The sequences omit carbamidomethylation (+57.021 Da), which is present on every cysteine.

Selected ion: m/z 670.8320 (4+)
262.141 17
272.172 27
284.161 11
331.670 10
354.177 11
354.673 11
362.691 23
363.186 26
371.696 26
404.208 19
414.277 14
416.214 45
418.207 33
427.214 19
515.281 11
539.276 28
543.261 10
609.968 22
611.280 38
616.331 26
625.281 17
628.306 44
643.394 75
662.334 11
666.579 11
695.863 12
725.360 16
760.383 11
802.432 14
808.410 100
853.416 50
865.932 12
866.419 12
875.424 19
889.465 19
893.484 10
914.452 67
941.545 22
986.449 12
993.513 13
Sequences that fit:
1) QVRDEPQPDPESIWKHIYAEDK, 90%
PTMs: none
Molecular formula: C119H178N32O39
Organism: Myxococcus xanthus
Neutral mass: 2679.299 Da
Order not shown by the fragments: Q1-E5, P10-K15, H16-I17, Y18-E20, D21-K22
Peak annotations:
y2: 262.14
y5: 625.28
y7: 875.42
y13++: 808.41
y13+++: 539.28
y14++: 865.93
y15++: 914.45
y15+++: 609.97
b5: 628.31
b6: 725.36
b6++: 363.19
b7: 853.42
b7++: 427.21
b5-NH3: 611.28
b6-H2O++: 354.18
b6-NH3++: 354.67
b7-H2O++: 418.21
parent-NH3++++: 666.58

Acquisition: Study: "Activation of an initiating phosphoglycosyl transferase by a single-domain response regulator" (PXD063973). The analysed material came from Myxococcus xanthus DK 1622. Cells grown exponentially in 1% CTT broth; whole-cell SLS lysis, trypsin digest and DIA, or biotin labelling, streptavidin pull-down and on-bead digest with DDA; nanoLC C18, Orbitrap Exploris 480, HCD. Experimental condition: strain: DK1622 background; material: cells. Protein digestion was performed with trypsin. The mass spectrometer used was Orbitrap Exploris 480, with HCD as the fragmentation method.